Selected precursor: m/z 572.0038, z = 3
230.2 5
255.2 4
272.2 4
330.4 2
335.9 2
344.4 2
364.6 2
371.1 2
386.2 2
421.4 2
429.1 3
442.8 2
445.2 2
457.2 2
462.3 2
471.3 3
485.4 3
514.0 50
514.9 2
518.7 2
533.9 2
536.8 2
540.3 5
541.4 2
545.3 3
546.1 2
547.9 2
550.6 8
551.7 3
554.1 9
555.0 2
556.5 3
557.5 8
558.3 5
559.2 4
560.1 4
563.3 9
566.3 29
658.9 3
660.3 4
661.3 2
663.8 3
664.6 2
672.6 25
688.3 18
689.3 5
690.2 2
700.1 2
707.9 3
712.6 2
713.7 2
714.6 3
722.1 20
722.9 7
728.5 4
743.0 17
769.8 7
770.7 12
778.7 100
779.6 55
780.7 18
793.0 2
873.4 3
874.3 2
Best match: [TMT6plex]-GTGNEGQLK[TMT6plex]VPR (0.99)
PTMs: a TMT 6/10/11-plex tag on the N-terminus and a TMT 6/10/11-plex tag on K9
Calculated mass: 1712.9939 Da
Precursor mass error: -2.5 ppm
Matched intensity: 34%
Bond coverage: 7 of 11
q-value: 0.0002
Organism: Rattus norvegicus
Neutral mass: 1712.990 Da
Fragment matches: [(255.2, "y2-NH3"), (272.2, "y2"), (514.0, "y7++"), (566.3, "prec-H2O+++"), (672.6, "b9++"), (688.3, "b5"), (689.3, "b5 isotope"), (714.6, "y11++"), (722.1, "b10++"), (728.5, "y4"), (770.7, "b11++"), (873.4, "b7"), (874.3, "b7 isotope")]

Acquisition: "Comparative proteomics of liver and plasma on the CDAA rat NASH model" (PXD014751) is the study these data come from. The biological source of the sample is Rattus norvegicus. Conditions of this sample: strain: Han Wistar (RjHan:WI); time: 12 weeks on diet; diet: CDAA and CSAA animals mixed in one TMT plex. Proteolysis: trypsin. Setup: Orbitrap Fusion Lumos, CID. Expect fragment mass errors of up to 0.5 m/z.